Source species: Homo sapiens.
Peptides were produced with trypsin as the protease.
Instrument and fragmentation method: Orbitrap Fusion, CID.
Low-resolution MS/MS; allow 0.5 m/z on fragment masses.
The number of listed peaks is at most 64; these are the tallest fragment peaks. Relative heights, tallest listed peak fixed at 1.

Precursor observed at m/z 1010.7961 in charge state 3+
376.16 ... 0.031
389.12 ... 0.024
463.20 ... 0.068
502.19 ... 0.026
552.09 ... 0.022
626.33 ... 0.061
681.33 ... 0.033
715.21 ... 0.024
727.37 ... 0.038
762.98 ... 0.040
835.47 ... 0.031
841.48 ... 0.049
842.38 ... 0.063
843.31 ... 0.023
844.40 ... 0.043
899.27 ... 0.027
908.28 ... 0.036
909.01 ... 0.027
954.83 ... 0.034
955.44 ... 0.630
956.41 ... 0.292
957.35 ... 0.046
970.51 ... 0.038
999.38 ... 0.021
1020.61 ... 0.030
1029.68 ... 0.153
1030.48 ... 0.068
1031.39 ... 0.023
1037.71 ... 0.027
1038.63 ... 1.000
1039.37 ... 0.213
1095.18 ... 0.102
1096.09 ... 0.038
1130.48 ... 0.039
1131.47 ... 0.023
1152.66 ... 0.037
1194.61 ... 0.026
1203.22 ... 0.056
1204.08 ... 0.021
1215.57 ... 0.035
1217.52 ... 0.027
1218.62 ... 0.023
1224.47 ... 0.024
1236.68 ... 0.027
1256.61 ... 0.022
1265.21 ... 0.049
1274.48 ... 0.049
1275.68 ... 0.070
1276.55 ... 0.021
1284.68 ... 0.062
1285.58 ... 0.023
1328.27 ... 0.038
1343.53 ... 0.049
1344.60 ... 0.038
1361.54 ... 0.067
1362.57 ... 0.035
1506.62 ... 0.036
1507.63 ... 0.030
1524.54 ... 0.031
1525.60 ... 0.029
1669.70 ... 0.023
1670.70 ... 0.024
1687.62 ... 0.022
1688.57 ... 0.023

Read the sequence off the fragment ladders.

A neutral mass of 3029.366 Da follows from the precursor at m/z 1010.7961 with charge 3+.

Starting from water plus a proton (19.018), the y series reads from the C-terminus:
y1 376.16: +357.14 = K(+229.16)
y2 463.20: +87.04 = S
y3 626.33: +163.13 = Y
y4 727.37: +101.04 = T
y5 841.48: +114.11 = N
y6 970.51: +129.03 = E
y7 1130.48: +159.97 = C(+57.02)
y8 1217.52: +87.04 = S
y9 1274.48: +56.96 = G
y10 1361.54: +87.06 = S
y11 1524.54: +163.00 = Y
y12 1687.62: +163.08 = Y
From the last y ion up to MH+: 1342.75 = a gap of unknown composition

The b series goes from the N-terminus, and its starting value is a proton (1.007):
b(n) 502.19: +501.18 = a gap of unknown composition
b(n) 842.38: +340.19 = a gap of unknown composition
b(n) 955.44: +113.06 = L/I
b(n) 1215.57: +260.13 = a gap, perhaps E + M, or F + L/I, or L/I + M(+15.99), or P + Y
b(n) 1506.62: +291.05 = a gap, perhaps C(+57.02) + M, or Q + Y
b(n) 1669.70: +163.08 = Y

From b 1215.57, y 1687.62 and the neutral mass: 128.19 = Q

These singly charged ions give only part of the sequence: [501.18 Da][340.19 Da]L[260.13 Da]QYYSGSC[Carbamidomethyl]ENTYSK[TMT6plex]. Any L could be I.

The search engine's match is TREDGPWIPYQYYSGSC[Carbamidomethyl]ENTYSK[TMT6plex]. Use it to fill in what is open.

- TRED: calculated 501.218, observed 501.18
- GPW: calculated 340.154, observed 340.19
- PY: calculated 260.116, observed 260.13
Its calculated mass is 3029.370 Da, and the precursor gives 3029.366.

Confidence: 99%
Peak annotations:
m/z 376.16: y1
m/z 463.20: y2
m/z 502.19: b4
m/z 626.33: y3
m/z 681.33: y10^2+
m/z 727.37: y4
m/z 762.98: y11^2+
m/z 841.48: y5
m/z 842.38: b7
m/z 843.31: b7 isotope
m/z 844.40: y12^2+
m/z 908.28: y13^2+
m/z 955.44: b8
m/z 956.41: b8 isotope
m/z 970.51: y6
m/z 1029.68: y15-18^2+
m/z 1038.63: y15^2+
m/z 1095.18: y16^2+
m/z 1130.48: y7
m/z 1131.47: y7 isotope
m/z 1152.66: b19^2+
m/z 1215.57: b10
m/z 1217.52: y8
m/z 1218.62: y8 isotope
m/z 1236.68: y18^2+
m/z 1265.21: y19^2+
m/z 1274.48: y9
m/z 1284.68: b21^2+
m/z 1361.54: y10
m/z 1362.57: y10 isotope
m/z 1506.62: b12
m/z 1524.54: y11
m/z 1525.60: y11 isotope
m/z 1669.70: b13
m/z 1687.62: y12
m/z 1688.57: y12 isotope